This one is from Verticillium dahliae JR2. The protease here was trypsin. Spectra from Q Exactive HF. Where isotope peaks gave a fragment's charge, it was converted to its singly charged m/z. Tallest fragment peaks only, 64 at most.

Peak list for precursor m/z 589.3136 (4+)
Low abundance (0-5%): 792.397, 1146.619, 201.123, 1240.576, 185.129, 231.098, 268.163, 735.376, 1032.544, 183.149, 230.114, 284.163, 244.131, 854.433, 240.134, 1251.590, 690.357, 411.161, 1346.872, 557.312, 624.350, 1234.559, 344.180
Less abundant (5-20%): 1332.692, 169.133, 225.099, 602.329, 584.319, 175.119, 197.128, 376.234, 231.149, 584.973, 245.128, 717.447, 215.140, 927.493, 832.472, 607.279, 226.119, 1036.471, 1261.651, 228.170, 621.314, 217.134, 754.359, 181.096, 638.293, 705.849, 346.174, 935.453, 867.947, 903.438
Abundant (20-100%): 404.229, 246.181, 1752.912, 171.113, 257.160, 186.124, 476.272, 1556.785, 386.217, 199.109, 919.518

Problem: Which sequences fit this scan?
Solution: AGKFPTPVSHADNLSDKITEVK - 0.99

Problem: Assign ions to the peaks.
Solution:
| m/z | ion |
|---|---|
| 246.18 | y2 |
| 476.27 | y4 |
| 717.45 | y6 |
| 832.47 | y7 |
| 919.52 | y8 |
| 1146.62 | y10 |
| 1261.65 | y11 |
| 1332.69 | y12 |
| 735.38 | y13++ |
| 1556.79 | y14 |
| 1752.91 | y16 |
| 584.97 | y16+++ |
| 927.49 | y17++ |
| 257.16 | b3 |
| 404.23 | b4 |
| 602.33 | b6 |
| 228.17 | y2-H2O |
| 867.95 | y16-H2O++ |
| 240.13 | b3-NH3 |
| 386.22 | b4-H2O |
| 584.32 | b6-H2O |
| 376.23 | a4 |
| 169.13 | int(PV-CO) |
| 171.11 | int(PT-CO) |
| 181.10 | int(PT-H2O) |
| 186.12 | int(GK) |
| 197.13 | int(PV) |
| 199.11 | int(PT) |
| 201.12 | int(LS) |
| 215.14 | int(IT) |
| 217.13 | int(FP-CO) |
| 225.10 | int(SH) |
| 231.10 | int(TE) |
| 244.13 | int(DK) |
| 245.13 | int(FP) |
| 344.18 | int(ITE) |
| 346.17 | int(FPT) |
| 411.16 | int(SHAD) |
| 607.28 | int(PVSHAD) |